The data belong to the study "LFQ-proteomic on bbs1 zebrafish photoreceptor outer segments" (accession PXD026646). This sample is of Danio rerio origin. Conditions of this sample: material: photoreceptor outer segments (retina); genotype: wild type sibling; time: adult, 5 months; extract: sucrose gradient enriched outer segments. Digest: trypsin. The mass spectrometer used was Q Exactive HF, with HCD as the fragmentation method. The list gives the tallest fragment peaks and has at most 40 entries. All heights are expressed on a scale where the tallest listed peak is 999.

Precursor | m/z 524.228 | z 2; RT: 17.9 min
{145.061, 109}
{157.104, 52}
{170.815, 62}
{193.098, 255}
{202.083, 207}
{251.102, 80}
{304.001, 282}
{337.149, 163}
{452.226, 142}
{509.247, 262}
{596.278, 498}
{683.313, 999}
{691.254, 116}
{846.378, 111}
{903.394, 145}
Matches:
* SGGYSSGGGYR (prob. 99%)
Mods: none
Formula: C43H62N14O17
Calculated mass: 1046.4417 Da
Intensity explained: 73%
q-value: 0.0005
Source protein: Cold inducible RNA binding protein b isoform X1 (cirbpb, A0AC58IF24)
Neutral mass: 1046.441 Da
Order taken from the database: S1-G2, G8-R11
Ion assignments: 145.061 (b2), 202.083 (b3), 251.102 (internal YS), 452.226 (y4), 509.247 (y5), 596.278 (y6), 683.313 (y7), 846.378 (y8), 903.394 (y9)